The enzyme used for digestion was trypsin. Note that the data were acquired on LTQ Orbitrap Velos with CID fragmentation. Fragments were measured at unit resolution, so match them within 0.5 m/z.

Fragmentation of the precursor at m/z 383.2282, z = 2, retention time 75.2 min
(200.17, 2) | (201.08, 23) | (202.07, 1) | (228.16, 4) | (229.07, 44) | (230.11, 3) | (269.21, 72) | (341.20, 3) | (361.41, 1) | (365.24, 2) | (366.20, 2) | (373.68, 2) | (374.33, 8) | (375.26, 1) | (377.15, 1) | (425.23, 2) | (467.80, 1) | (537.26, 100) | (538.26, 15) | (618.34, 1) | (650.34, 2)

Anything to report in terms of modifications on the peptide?
None to report.

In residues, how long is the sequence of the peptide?
Its length is 7 residues.

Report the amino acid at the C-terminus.
Proline (P)

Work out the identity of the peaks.
341.20 -> y3; 537.26 -> y5; 269.21 -> y5^2+; 229.07 -> b2; 425.23 -> b4; 201.08 -> a2; 374.33 -> p-H2O^2+; 538.26 -> y5 iso1

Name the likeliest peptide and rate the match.
  DIPVPKP	0.90

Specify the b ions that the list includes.
b2 and b4.